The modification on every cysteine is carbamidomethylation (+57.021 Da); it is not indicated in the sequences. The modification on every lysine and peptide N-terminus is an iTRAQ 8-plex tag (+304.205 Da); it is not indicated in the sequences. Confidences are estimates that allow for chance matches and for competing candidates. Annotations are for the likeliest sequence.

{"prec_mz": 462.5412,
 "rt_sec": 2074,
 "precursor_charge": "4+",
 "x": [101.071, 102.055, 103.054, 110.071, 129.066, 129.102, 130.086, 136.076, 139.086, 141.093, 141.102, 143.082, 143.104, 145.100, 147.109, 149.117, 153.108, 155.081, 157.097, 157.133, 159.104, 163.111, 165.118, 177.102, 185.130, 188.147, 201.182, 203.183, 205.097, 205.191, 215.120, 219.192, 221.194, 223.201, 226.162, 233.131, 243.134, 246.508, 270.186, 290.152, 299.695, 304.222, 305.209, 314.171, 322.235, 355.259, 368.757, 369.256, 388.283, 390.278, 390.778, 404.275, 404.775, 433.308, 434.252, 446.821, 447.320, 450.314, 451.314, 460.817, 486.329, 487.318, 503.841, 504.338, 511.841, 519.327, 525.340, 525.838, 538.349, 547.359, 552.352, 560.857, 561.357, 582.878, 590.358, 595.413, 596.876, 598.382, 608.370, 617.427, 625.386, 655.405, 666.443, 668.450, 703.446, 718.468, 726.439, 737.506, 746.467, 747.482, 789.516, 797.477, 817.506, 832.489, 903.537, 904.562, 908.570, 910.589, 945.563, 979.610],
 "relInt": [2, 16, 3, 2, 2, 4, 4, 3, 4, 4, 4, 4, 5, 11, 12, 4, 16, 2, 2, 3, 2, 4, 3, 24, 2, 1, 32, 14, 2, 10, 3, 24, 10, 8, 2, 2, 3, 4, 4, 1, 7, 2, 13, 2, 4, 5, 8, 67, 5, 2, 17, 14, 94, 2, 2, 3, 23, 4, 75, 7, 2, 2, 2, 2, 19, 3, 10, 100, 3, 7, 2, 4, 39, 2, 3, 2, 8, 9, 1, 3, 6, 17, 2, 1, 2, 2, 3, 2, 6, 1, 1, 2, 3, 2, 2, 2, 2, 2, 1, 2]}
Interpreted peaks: {"y1+": 451.31, "y1++": 226.16, "y2+": 598.38, "y2++": 299.70, "y3+": 655.41, "y4+": 726.44, "y5+": 797.48, "b1+": 737.51, "b1++": 369.26, "b2++": 404.78, "b4++": 525.84, "b5++": 561.36, "b6++": 596.88, "b7++": 625.39, "y1-H2O+": 433.31, "b5-H2O++": 552.35, "internal AG-CO": 101.07, "internal AG": 129.07, "internal AA": 143.08, "internal GF-CO": 177.10, "internal GF": 205.10, "internal LE": 243.13, "internal ALE": 314.17, "imm E": 102.06, "intact tag": 305.21}
First choice: KALEAAGFK (prob. 99%)
PTMs: only the fixed ones; Chemical formula: C64[13C]21H143N20[15N]3O21; Calculated monoisotopic mass: 1846.1444 Da; Error: -4.7 ppm; Measured neutral mass: 1846.136 Da; Order not fixed by the main ion series: L3-E4

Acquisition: Organism of origin: Capra hircus. Sample details: strain: Anhui white goat; material: ovary; itraq mix: prepubertal and pubertal ovaries. The peptides result from digestion with trypsin. Data were collected on Q Exactive HF.